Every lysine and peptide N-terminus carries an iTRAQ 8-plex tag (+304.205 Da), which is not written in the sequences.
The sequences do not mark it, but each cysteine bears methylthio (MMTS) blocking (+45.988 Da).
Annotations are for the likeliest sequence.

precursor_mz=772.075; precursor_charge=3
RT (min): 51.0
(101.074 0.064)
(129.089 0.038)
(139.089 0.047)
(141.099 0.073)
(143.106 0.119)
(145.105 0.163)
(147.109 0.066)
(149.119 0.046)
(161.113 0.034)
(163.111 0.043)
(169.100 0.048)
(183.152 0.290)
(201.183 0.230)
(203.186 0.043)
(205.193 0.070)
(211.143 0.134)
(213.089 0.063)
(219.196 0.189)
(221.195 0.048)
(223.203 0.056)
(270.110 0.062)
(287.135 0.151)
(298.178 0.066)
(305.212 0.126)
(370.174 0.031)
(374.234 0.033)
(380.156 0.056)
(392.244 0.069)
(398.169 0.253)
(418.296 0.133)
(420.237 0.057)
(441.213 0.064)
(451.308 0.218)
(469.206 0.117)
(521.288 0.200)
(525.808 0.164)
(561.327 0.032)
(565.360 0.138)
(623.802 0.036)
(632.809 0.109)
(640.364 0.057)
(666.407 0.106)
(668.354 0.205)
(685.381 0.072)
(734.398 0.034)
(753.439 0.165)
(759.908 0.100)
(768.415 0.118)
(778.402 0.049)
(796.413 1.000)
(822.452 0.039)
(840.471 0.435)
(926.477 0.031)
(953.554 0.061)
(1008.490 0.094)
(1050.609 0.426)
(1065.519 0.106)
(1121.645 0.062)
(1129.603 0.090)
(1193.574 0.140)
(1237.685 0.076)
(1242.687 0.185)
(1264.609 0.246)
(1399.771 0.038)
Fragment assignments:
  565.360 y(2)
  666.407 y(3)
  753.439 y(4)
  840.471 y(5)
  953.554 y(6)
  1050.609 y(7)
  525.808 y(7) 2+
  1121.645 y(8)
  561.327 y(8) 2+
  759.908 y(12) 2+
  392.244 b(1)
  521.288 b(2)
  668.354 b(3)
  796.413 b(4)
  1008.490 b(6)
  1065.519 b(7)
  1193.574 b(8)
  1264.609 b(9)
  778.402 b(4)-H2O
  640.364 a(3)
  768.415 a(4)
  211.143 internal PI
  270.110 internal PN[Deamidated]G
  298.178 internal PIS
  398.169 internal QPN[Deamidated]G
  469.206 internal PN[Deamidated]GQA
  305.212 intact tag
Peptide call: SEFQPN[Deamidated]GQAPISSTNK (0.95)
Molecular formula: C86[13C]14H160N26[15N]2O34
Calculated monoisotopic mass: 2313.2062 Da
Explained intensity: 60%
Bond coverage: 13 of 15
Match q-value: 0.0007
Observed mass: 2313.203 Da
Residues the ladder does not order: P5-N6, N15-K16

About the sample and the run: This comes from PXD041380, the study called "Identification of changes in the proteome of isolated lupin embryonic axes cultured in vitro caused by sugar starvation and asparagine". The study's record names Lupinus albus and Lupinus mutabilis. Sample details: material: embryonic axes; time: 96 h in vitro culture; medium: Heller medium. The digest was prepared with trypsin. The peptides were measured on Q Exactive.